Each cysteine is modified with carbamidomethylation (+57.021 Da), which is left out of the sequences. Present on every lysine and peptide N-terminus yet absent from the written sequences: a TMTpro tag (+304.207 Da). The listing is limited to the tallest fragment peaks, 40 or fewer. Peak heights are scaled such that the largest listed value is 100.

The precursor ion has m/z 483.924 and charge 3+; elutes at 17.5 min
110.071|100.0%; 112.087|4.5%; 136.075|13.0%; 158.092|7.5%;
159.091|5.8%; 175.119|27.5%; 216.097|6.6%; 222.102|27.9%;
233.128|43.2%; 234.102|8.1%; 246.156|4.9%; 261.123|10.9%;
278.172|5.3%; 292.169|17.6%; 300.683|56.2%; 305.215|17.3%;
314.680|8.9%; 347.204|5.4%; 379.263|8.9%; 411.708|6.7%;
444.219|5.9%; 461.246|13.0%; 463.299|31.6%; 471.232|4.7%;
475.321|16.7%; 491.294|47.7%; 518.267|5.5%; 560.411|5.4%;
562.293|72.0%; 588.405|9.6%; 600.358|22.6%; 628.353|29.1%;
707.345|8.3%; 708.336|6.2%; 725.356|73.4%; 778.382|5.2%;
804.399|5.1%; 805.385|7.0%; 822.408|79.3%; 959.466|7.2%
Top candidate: WHPYTNTAR (prob. 99%)
PTMs: only the fixed ones
Chemical formula: C60[13C]7H97N17[15N]2O17
Monoisotopic mass: 1448.7485 Da
Matched intensity: 80%
Bond coverage: 8 of 8
Protein match: U3 small nucleolar ribonucleoprotein protein IMP4 (IMP4, Q96G21)
Residues: 275-283
Species: Homo sapiens
Measured neutral mass: 1448.750 Da
Assigned peaks: immonium H = 110.07 | immonium R-NH3 = 112.09 | immonium Y = 136.08 | y1-NH3+ = 158.09 | immonium W = 159.09 | y1+ = 175.12 | int(TN) = 216.10 | int(PY-CO) = 233.13 | y2+ = 246.16 | int(PY) = 261.12 | whole tag = 305.22 | b2++ = 314.68 | y3+ = 347.20 | y7++ = 411.71 | y4-NH3+ = 444.22 | y4+ = 461.25 | a1+ = 463.30 | y8-H2O++ = 471.23 | b1+ = 491.29 | y5+ = 562.29 | a2+ = 600.36 | b2+ = 628.35 | y6-H2O+ = 707.35 | y6-NH3+ = 708.34 | y6+ = 725.36 | y7-H2O+ = 804.40 | y7-NH3+ = 805.39 | y7+ = 822.41 | y8+ = 959.47

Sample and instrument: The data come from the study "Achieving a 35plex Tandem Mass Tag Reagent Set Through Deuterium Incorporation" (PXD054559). The sample was sourced from Homo sapiens. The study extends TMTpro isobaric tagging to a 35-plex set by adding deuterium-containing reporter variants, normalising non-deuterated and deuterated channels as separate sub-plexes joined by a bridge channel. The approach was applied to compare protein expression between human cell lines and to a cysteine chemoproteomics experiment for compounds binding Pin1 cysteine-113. Sample conditions: material: cells. Cleaved with trypsin. Dissociation method: HCD.